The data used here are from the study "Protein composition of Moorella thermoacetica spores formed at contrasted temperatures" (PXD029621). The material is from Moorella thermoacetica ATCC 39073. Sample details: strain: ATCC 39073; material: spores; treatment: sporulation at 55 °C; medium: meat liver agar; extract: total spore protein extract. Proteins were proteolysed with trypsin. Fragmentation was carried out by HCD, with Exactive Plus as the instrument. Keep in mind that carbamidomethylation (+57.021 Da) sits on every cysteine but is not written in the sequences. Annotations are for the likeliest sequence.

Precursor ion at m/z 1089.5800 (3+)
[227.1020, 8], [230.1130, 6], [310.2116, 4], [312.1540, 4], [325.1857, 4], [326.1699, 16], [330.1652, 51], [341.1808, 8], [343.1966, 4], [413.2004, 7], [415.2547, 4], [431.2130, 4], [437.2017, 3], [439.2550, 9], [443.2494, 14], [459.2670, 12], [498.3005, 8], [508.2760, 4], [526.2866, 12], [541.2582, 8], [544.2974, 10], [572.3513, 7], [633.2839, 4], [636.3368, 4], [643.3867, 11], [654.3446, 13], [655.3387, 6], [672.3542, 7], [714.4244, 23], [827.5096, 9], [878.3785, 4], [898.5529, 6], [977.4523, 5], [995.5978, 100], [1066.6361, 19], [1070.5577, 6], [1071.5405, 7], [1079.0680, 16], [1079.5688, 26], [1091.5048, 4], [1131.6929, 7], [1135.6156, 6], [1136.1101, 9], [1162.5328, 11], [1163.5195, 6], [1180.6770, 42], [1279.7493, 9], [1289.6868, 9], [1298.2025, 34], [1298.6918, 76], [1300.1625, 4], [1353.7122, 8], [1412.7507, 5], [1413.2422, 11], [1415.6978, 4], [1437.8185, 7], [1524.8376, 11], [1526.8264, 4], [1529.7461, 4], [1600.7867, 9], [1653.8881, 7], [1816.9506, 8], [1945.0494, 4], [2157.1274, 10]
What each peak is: 227.1020 (int(PE)), 230.1130 (int(TQ)), 310.2116 (int(VLP)), 312.1540 (b3-18), 325.1857 (int(LTQ-18)), 326.1699 (int(PEV)), 330.1652 (b3), 341.1808 (int(PDK)), 343.1966 (int(LTQ)), 415.2547 (a4), 439.2550 (int(PEVL)), 443.2494 (b4), 459.2670 (y5), 498.3005 (y11(2+)), 526.2866 (b5-18), 544.2974 (b5), 572.3513 (y6), 633.2839 (int(PDKYE)), 643.3867 (y7), 654.3446 (b6-18), 672.3542 (b6), 714.4244 (y8), 827.5096 (y9), 898.5529 (y10), 995.5978 (y11), 1066.6361 (y12), 1070.5577 (y22-17(2+)), 1079.0680 (y22(2+)), 1079.5688 (y22(2+) iso1), 1135.6156 (y23(2+)), 1136.1101 (y23(2+) iso1), 1180.6770 (y13), 1279.7493 (y14), 1289.6868 (y26-17(2+)), 1298.2025 (y26(2+)), 1353.7122 (y27-17(2+)), 1412.7507 (y28(2+)), 1413.2422 (y28(2+) iso1), 1437.8185 (y16), 1524.8376 (y17), 1653.8881 (y18), 1816.9506 (y19), 1945.0494 (y20), 2157.1274 (y22)
Leading candidate: SELLTQPEVLPDKYESGTVNAPAIAALGAGVR (confident, 99%)
Error: -0.4 ppm
Intensity explained: 77%
Bonds covered: 21 of 31
Measured neutral mass: 3265.718 Da
Order taken from the database: S1-L3, P7-V9, P11-D12, G17-T18, G28-R32